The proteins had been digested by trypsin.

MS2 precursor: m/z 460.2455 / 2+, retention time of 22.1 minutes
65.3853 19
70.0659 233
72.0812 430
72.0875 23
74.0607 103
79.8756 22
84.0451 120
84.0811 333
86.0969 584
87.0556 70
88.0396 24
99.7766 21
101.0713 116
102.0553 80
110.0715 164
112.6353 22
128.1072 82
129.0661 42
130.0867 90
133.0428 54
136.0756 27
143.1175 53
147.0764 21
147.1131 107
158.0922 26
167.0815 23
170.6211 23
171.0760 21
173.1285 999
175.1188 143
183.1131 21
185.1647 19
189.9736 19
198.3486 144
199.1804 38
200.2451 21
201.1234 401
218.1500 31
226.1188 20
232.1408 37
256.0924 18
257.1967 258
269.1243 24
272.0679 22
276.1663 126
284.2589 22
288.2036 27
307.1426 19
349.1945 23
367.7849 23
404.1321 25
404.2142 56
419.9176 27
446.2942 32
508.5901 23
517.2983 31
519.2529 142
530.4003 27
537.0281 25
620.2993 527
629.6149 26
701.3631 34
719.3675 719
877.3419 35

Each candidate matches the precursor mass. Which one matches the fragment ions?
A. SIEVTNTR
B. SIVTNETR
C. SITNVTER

B. Count of matched b and y ions: 4 for A, 6 for B and 3 for C.

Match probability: 99%
Peak annotations:
a2+	173.1285
y6+	719.3675
imm. L/I	86.0969
y5+	620.2993
imm. V	72.0812
b2+	201.1234
y1+	175.1188
y4+	519.2529
y2+	276.1663
imm. E-H2O	84.0451
imm. T	74.0607
imm. E	102.0553
imm. N	87.0556
y6-H2O+	701.3631
y1-NH3+	158.0922
b2-H2O+	183.1131